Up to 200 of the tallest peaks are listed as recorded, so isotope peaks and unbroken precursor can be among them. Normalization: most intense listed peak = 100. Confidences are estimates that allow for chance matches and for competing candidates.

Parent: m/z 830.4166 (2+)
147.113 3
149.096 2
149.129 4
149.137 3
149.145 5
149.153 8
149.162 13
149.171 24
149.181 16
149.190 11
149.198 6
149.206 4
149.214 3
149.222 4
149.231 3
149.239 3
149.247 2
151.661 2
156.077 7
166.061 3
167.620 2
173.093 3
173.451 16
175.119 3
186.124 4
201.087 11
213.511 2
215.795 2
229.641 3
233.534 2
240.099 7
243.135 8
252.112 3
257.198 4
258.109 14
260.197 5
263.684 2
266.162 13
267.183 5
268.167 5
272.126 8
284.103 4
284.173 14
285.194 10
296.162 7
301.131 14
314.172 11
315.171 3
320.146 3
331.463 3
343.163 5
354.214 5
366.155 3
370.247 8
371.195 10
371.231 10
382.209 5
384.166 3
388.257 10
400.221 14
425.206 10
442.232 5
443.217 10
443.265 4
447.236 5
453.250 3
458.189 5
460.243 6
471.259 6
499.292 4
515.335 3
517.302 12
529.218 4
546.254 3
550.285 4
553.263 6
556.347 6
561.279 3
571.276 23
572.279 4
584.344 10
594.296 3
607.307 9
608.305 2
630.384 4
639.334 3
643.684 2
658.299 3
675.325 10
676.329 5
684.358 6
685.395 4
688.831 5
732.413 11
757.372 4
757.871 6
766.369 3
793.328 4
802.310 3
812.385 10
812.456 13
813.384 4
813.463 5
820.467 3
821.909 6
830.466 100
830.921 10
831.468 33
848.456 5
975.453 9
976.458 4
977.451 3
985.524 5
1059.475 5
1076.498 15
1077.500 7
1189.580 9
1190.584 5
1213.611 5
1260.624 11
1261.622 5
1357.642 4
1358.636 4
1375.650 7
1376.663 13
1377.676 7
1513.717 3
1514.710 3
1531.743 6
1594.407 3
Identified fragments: 147.113 (y1+), 284.173 (y2+), 447.236 (y3+), 561.279 (y4+), 675.325 (y5+), 812.385 (y6+), 975.453 (y7+), 1076.498 (y8+), 1189.580 (y9+), 1260.624 (y10+), 1375.650 (y11+), 1531.743 (y13+), 766.369 (y13++), 186.124 (b2+), 285.194 (b3+), 400.221 (b4+), 471.259 (b5+), 584.344 (b6+), 685.395 (b7+), 848.456 (b8+), 985.524 (b9+), 550.285 (b10++), 1213.611 (b11+), 607.307 (b11++), 1376.663 (b12+), 688.831 (b12++), 1513.717 (b13+), 757.372 (b13++), 266.162 (y2-H2O+), 658.299 (y5-NH3+), 1059.475 (y8-NH3+), 1357.642 (y11-H2O+), 1514.710 (y13-NH3+), 757.871 (y13-NH3++), 267.183 (b3-H2O+), 268.167 (b3-NH3+), 382.209 (b4-H2O+), 453.250 (b5-H2O+), 257.198 (a3+), 443.265 (a5+), 556.347 (a6+), 820.467 (a8+), 821.909 (precursor-NH3++), 272.126 (int GVD), 343.163 (int GVDA), 366.155 (int HNN), 529.218 (int YHNN), 676.329 (y5+ isotope), 813.384 (y6+ isotope), 976.458 (y7+ isotope), 1077.500 (y8+ isotope), 1190.584 (y9+ isotope), 1261.622 (y10+ isotope), 1358.636 (y11-H2O+ isotope), 1377.676 (b12+ isotope)
Peptide candidates:
- KGVDALTYHNNYHK (confidence 0.99)
Mods: none; Formula: C74H110N22O22; Monoisotopic mass: 1658.8165 Da; Precursor mass error: +1.3 ppm; Share of listed intensity explained: 37%; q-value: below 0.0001; Source protein: Transcriptional regulator, MarR family (HMPREF0397_0330, D5RAU5); Species: Fusobacterium nucleatum; Order not shown by the fragments: none

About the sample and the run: Organism of origin: Fusobacterium nucleatum subsp. nucleatum ATCC 23726. Experimental condition: strain: ATCC 23726; material: cells; genome: NZ_CP028109.1. Protein digestion was performed with trypsin. The instrument in this experiment was Orbitrap Fusion; ions were fragmented by HCD.